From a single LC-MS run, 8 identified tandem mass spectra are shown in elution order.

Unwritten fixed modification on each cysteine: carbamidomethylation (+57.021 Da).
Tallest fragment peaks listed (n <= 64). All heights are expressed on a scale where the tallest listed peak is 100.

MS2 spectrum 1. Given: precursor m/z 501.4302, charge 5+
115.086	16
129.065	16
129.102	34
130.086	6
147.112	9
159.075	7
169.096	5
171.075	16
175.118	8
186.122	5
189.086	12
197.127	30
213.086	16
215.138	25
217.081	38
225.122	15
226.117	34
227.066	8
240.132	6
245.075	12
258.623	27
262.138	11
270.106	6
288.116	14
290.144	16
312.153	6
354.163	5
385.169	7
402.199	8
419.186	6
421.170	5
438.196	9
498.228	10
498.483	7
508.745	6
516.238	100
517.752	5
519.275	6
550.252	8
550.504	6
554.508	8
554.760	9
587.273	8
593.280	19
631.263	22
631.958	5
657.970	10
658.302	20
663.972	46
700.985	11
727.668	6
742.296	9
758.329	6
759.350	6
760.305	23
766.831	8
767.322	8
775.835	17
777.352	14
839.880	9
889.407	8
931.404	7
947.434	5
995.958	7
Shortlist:
  TDAPQPDVKEEEEEKEEEKDK as its M+1 isotope, 0.90
Assignments:
147.112  y1
262.138  y2
519.275  y4
777.352  y6
517.752  y8^2+
775.835  y12^2+
839.880  y13^2+
889.407  y14^2+
593.280  y14^3+
663.972  y16^3+
217.081  b2
288.116  b3
385.169  b4
129.102  y1-H2O
130.086  y1-NH3
759.350  y6-H2O
508.745  y8-H2O^2+
766.831  y12-H2O^2+
767.322  y12-NH3^2+
270.106  b3-H2O
189.086  a2
312.153  int(PDV)
438.196  int(PQPD)

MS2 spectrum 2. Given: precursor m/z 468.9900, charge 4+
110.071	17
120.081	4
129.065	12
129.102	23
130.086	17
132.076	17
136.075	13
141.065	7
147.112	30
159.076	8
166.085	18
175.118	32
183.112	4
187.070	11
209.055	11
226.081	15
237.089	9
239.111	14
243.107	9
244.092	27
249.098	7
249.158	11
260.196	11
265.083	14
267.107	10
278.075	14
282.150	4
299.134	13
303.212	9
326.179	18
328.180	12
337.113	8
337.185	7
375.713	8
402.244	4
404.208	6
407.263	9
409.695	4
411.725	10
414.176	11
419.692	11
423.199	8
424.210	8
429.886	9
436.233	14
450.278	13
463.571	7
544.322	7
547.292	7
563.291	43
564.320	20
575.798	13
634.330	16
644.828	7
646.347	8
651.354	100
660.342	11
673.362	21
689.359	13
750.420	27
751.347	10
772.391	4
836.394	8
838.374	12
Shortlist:
  NQQITHANNTVSNFKR as its M+1 isotope, 0.90
Assignments:
175.118  y1
303.212  y2
450.278  y3
564.320  y4
651.354  y5
326.179  y5^2+
750.420  y6
375.713  y6^2+
575.798  y10^2+
429.886  y11^3+
463.571  y12^3+
243.107  b2
547.292  y4-NH3
634.330  y5-NH3
226.081  b2-NH3
110.071  H immonium
120.081  F immonium

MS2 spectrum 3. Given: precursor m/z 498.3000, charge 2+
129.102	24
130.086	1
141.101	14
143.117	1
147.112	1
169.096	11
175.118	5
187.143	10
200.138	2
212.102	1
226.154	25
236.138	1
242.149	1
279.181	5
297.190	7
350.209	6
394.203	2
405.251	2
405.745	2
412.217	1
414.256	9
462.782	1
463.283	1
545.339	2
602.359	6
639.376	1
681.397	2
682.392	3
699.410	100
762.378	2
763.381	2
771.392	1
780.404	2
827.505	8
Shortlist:
  APKPGGLSLR, 0.99
Assignments:
175.118  y1
545.339  y5
602.359  y6
699.410  y7
350.209  y7^2+
827.505  y8
414.256  y8^2+
462.782  y9^2+
169.096  b2
297.190  b3
681.397  y7-H2O
405.251  y8-H2O^2+
405.745  y8-NH3^2+
279.181  b3-H2O
141.101  a2
212.102  int(PGG)
226.154  int(PK)
412.217  int(PGGLS)
463.283  y9^2+ iso1

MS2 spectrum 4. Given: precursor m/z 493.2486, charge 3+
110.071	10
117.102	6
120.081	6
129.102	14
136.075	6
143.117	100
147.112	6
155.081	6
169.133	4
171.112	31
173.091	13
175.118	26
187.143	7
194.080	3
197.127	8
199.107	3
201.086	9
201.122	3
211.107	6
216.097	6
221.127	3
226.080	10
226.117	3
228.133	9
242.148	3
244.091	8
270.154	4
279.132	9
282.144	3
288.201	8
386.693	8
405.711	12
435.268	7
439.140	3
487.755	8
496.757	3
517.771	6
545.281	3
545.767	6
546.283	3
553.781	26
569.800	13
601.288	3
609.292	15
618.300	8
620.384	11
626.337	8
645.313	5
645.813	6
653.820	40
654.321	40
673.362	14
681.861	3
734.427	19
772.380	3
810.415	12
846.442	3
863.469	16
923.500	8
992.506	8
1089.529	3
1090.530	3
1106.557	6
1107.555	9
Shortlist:
  GLAENEENKGFLR as its M+1 isotope, 0.90
Assignments:
175.118  y1
288.201  y2
435.268  y3
620.384  y5
734.427  y6
863.469  y7
992.506  y8
496.757  y8^2+
1106.557  y9
553.781  y9^2+
618.300  y10^2+
653.820  y11^2+
171.112  b2
242.148  b3
846.442  y7-NH3
487.755  y8-H2O^2+
1089.529  y9-NH3
609.292  y10-H2O^2+
143.117  a2
173.091  int(AE-CO)
201.086  int(AE)
216.097  int(EN-CO)
226.080  int(EN-H2O)
244.091  int(EN)
120.081  F immonium
654.321  y11^2+ iso1
1090.530  y9-NH3 iso1
1107.555  y9 iso1

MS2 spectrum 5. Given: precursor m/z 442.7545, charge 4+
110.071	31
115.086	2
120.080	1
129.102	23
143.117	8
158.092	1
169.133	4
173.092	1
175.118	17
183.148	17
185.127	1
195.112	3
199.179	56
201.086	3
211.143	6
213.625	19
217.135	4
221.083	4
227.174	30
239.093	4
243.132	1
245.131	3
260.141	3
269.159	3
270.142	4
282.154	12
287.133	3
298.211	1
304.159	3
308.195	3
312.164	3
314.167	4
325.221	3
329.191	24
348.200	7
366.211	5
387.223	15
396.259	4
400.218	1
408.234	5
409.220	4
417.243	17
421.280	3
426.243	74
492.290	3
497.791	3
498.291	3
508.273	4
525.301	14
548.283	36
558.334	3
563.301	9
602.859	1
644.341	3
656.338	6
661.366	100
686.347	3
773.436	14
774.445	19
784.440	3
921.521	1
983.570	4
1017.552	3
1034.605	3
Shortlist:
  [+42.0106]-GILAEMKPLPLHPPGR, 0.90
Assignments:
175.118  y1
329.191  y3
426.243  y4
213.625  y4^2+
563.301  y5
282.154  y5^2+
773.436  y7
387.223  y7^2+
983.570  y9
492.290  y9^2+
158.092  y1-NH3
312.164  y3-NH3
408.234  y4-H2O
409.220  y4-NH3
195.112  b2-H2O
308.195  b3-H2O
508.273  b5-H2O
185.127  a2
298.211  a3
314.167  int(LAE)
348.200  int(PLH)
421.280  int(PLPL)
558.334  int(PLPLH)
110.071  H immonium

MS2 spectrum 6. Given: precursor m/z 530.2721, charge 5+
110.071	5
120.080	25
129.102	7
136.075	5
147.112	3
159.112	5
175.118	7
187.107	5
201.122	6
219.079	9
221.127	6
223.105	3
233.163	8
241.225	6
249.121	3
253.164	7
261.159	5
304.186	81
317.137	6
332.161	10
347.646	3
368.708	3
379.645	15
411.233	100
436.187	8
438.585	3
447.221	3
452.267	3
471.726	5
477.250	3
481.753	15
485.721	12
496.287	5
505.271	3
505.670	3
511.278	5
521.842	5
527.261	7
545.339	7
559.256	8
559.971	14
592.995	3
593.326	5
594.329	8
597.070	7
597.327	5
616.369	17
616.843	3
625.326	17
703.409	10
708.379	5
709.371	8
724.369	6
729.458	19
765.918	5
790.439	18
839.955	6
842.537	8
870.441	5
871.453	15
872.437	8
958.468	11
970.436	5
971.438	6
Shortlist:
  M[+15.9949]DHRSDLVFLADLRPEEIRYR, 0.99
Assignments:
175.118  y1
304.186  y4^2+
368.708  y5^2+
481.753  y7^2+
411.233  y9^3+
709.371  y11^2+
765.918  y12^2+
559.971  y13^3+
592.995  y14^3+
379.645  b6^2+
436.187  b7^2+
970.436  b8
485.721  b8^2+
559.256  b9^2+
477.250  y3-NH3
233.163  int(FL-CO)
261.159  int(FL)
447.221  int(FLAD)
496.287  int(LRPE)
625.326  int(PEEIR)
110.071  H immonium
120.080  F immonium
136.075  Y immonium
593.326  y14^3+ iso1
971.438  b8 iso1

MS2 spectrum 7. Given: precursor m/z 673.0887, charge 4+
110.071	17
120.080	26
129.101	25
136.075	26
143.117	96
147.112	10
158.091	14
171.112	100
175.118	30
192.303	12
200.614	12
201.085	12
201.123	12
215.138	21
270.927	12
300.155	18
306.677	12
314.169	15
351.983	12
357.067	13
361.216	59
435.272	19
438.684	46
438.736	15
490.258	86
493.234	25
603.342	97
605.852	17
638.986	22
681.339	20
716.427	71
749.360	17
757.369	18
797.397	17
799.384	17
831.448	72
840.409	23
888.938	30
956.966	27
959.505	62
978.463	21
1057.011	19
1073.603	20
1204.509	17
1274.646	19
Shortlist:
  VAELYSIHNSGDKSDIQDLLESVR as its M+1 isotope, 0.90
Assignments:
175.118  y1
361.216  y3
490.258  y4
603.342  y5
716.427  y6
831.448  y7
959.505  y8
1274.646  y11
956.966  y17^2+
1057.011  y19^2+
171.112  b2
300.155  b3
158.091  y1-NH3
143.117  a2
201.085  int(AE)
201.123  int(SI)
314.169  int(AEL)
110.071  H immonium
136.075  Y immonium

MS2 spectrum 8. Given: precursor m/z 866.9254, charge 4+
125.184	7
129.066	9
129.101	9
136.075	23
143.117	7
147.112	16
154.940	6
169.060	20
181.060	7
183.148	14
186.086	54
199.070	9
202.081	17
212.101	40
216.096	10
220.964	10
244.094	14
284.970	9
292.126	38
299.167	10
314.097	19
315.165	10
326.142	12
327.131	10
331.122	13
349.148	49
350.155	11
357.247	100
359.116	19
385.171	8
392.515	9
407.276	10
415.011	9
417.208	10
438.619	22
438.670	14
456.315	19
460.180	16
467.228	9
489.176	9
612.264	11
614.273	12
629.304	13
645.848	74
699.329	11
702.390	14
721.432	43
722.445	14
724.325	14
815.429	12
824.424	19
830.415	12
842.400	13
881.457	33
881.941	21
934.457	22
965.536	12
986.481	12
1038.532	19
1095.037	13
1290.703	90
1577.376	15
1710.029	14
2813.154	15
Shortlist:
  GQYQGLSQDPNSLSNLDQDLPNNMIHQVPIK as its M+1 isotope, 0.85
Assignments:
147.112  y1
357.247  y3
456.315  y4
721.432  y6
1290.703  y11
645.848  y11^2+
702.390  y12^2+
881.457  y15^2+
1038.532  y18^2+
186.086  b2
349.148  b3
129.101  y1-H2O
815.429  y14-NH3^2+
169.060  b2-NH3
460.180  b4-NH3
629.304  b6-H2O
202.081  int(NS)
212.101  int(PN)
216.096  int(SQ)
292.126  int(QY)
299.167  int(QGL)
315.165  int(NSL)
326.142  int(PNN)
331.122  int(SQD)
359.116  int(DQD)
136.075  Y immonium

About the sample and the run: Sample: Homo sapiens. Proteins were cut into peptides with trypsin. Acquired with HCD fragmentation.